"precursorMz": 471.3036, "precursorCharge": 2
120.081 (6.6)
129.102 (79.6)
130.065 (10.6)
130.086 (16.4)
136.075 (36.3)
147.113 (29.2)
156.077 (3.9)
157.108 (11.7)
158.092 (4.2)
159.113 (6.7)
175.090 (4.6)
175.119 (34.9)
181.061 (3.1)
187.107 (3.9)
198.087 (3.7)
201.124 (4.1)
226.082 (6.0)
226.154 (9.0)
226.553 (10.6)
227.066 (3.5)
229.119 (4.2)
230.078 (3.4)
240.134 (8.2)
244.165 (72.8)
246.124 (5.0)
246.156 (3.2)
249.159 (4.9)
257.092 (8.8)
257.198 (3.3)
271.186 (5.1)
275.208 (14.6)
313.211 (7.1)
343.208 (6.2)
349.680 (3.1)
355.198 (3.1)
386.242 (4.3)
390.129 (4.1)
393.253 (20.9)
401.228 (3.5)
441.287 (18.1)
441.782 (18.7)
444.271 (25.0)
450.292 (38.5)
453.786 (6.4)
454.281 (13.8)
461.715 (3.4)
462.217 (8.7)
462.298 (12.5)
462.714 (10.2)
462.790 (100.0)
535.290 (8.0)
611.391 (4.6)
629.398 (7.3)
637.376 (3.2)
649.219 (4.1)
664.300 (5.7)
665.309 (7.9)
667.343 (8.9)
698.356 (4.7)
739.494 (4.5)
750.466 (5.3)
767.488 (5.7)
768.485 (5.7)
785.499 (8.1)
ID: RREVILR
Reliability: 80%
Annotation:
120.081 (6.6) = ?
129.102 (79.6) = ?
130.065 (10.6) = ?
130.086 (16.4) = ?
136.075 (36.3) = ?
147.113 (29.2) = ?
156.077 (3.9) = ?
157.108 (11.7) = y1-H2O
158.092 (4.2) = y1-NH3
159.113 (6.7) = ?
175.090 (4.6) = ?
175.119 (34.9) = y1
181.061 (3.1) = ?
187.107 (3.9) = ?
198.087 (3.7) = ?
201.124 (4.1) = ?
226.082 (6.0) = ?
226.154 (9.0) = ?
226.553 (10.6) = ?
227.066 (3.5) = ?
229.119 (4.2) = ?
230.078 (3.4) = ?
240.134 (8.2) = ?
244.165 (72.8) = ?
246.124 (5.0) = ?
246.156 (3.2) = ?
249.159 (4.9) = ?
257.092 (8.8) = ?
257.198 (3.3) = ?
271.186 (5.1) = ?
275.208 (14.6) = ?
313.211 (7.1) = b2
343.208 (6.2) = ?
349.680 (3.1) = ?
355.198 (3.1) = ?
386.242 (4.3) = ?
390.129 (4.1) = ?
393.253 (20.9) = y6++
401.228 (3.5) = ?
441.287 (18.1) = ?
441.782 (18.7) = ?
444.271 (25.0) = ?
450.292 (38.5) = ?
453.786 (6.4) = ?
454.281 (13.8) = ?
461.715 (3.4) = ?
462.217 (8.7) = ?
462.298 (12.5) = prec-H2O++
462.714 (10.2) = ?
462.790 (100.0) = prec-NH3++
535.290 (8.0) = ?
611.391 (4.6) = y5-H2O
629.398 (7.3) = y5
637.376 (3.2) = b5-NH3
649.219 (4.1) = ?
664.300 (5.7) = ?
665.309 (7.9) = ?
667.343 (8.9) = ?
698.356 (4.7) = ?
739.494 (4.5) = a6
750.466 (5.3) = b6-NH3
767.488 (5.7) = b6
768.485 (5.7) = ?
785.499 (8.1) = y6

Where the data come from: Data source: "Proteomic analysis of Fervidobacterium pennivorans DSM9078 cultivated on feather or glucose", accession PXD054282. Species sampled: Fervidobacterium pennivorans DSM 9078. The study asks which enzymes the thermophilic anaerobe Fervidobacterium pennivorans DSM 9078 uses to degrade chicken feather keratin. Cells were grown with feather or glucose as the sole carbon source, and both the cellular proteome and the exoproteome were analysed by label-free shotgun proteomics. The sample: strain: DSM 9078; genome: CP003260. Digestion was done with trypsin. Mass spectrometer: Orbitrap Exploris 480.